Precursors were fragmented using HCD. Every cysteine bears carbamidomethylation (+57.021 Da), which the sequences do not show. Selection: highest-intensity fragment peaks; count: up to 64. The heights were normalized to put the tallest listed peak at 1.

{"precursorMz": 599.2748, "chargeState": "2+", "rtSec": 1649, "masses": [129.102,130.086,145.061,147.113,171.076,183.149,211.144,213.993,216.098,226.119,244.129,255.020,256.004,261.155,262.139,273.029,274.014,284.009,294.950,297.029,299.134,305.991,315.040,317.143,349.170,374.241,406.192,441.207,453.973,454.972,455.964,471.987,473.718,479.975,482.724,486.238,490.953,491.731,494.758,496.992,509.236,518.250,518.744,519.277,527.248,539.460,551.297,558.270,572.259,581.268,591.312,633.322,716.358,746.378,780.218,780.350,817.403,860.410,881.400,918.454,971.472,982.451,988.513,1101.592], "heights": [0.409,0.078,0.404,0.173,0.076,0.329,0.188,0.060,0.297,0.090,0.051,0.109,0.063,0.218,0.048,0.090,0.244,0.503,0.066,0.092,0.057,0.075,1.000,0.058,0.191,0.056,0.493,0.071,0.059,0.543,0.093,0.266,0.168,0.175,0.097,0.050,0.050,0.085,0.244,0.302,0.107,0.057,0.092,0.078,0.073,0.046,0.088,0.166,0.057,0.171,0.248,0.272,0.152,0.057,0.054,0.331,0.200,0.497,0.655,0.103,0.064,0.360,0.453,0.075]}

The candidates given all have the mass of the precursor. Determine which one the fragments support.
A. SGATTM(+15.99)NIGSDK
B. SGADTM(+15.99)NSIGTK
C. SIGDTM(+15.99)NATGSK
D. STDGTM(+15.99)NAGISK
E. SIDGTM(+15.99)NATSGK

Option A, SGATTM(+15.99)NIGSDK.

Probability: 0.99
Assigned peaks: 147.11 is y1, 262.14 is y2, 349.17 is y3, 406.19 is y4, 519.28 is y5, 633.32 is y6, 780.35 is y7, 881.40 is y8, 441.21 is y8^2, 982.45 is y9, 491.73 is y9^2, 527.25 is y10^2, 145.06 is b2, 216.10 is b3, 317.14 is b4, 129.10 is y1-H2O, 130.09 is y1-NH3, 244.13 is y2-H2O, 716.36 is y7-CH4SO, 817.40 is y8-CH4SO, 918.45 is y9-CH4SO, 482.72 is y9-H2O^2, 518.25 is y10-H2O^2, 518.74 is y10-NH3^2, 299.13 is b4-H2O